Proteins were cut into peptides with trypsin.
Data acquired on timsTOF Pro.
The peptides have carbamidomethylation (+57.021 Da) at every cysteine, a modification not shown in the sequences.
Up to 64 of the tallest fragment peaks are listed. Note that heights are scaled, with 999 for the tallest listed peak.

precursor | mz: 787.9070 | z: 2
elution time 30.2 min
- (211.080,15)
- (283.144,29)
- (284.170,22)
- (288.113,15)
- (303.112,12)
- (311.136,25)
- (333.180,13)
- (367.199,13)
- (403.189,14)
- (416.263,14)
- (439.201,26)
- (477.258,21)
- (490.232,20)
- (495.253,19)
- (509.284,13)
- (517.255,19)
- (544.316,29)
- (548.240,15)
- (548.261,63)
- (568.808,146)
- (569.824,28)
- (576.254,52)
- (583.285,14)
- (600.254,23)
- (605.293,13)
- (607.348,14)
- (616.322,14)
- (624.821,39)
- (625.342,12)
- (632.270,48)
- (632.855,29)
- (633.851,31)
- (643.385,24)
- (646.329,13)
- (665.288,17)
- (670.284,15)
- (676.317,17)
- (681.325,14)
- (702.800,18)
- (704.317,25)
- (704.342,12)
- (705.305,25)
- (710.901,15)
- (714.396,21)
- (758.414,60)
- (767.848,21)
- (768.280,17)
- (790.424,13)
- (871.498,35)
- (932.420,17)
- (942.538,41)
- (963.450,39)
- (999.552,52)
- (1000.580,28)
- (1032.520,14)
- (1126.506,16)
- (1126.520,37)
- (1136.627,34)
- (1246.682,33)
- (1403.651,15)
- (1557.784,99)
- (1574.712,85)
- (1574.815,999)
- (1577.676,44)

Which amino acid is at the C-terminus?
Arginine (R)

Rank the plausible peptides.
FYQHGAIDVQGIAR
Match probability: 99%
Close rivals: n/a

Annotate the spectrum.
- a2, 283.144
- b2, 311.136
- y4, 416.263
- b3, 439.201
- y5, 544.316
- a4, 548.261
- y11++, 568.808
- b4, 576.254
- y6, 643.385
- a6, 676.317
- b6, 704.317
- y7, 758.414
- y8, 871.498
- b8, 932.420
- y9, 942.538
- y10, 999.552
- y11, 1136.627
- y12-H2O, 1246.682

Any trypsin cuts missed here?
None.

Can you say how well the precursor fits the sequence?
Error -0.4 ppm vs. calculated m/z 787.9073.